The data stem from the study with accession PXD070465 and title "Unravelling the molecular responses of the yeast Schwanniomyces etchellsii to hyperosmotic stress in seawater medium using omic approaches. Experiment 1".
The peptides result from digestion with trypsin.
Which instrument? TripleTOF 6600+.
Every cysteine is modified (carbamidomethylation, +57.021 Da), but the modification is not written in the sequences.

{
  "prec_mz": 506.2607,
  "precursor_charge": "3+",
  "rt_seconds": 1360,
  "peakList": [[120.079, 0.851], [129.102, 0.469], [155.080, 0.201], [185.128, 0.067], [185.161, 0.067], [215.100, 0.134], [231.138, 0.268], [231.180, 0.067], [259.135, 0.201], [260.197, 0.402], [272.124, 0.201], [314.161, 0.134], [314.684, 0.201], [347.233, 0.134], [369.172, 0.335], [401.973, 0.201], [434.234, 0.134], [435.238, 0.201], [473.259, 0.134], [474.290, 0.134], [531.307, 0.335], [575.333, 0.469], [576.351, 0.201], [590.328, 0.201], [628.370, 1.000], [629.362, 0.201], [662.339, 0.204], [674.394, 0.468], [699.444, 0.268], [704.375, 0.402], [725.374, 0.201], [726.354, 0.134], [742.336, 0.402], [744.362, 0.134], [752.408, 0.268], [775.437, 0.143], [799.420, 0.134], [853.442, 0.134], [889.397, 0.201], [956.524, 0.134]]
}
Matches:
- AKYDYTFPGVDLK (prob. 90%)
Chemical formula: C72H105N15O21
Calculated monoisotopic mass: 1515.7609 Da
Intensity explained: 43%
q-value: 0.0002
Measured neutral mass: 1515.760 Da
Order taken from the database: A1-T6, V10-D11, L12-K13
Assigned peaks: y2+ at 260.197, y4+ at 474.290, y5+ at 531.307, y6+ at 628.370, y6++ at 314.684, y7+ at 775.437, b6+ at 742.336, b7+ at 889.397, y1-H2O+ at 129.102, internal GVD at 272.124, F immonium at 120.079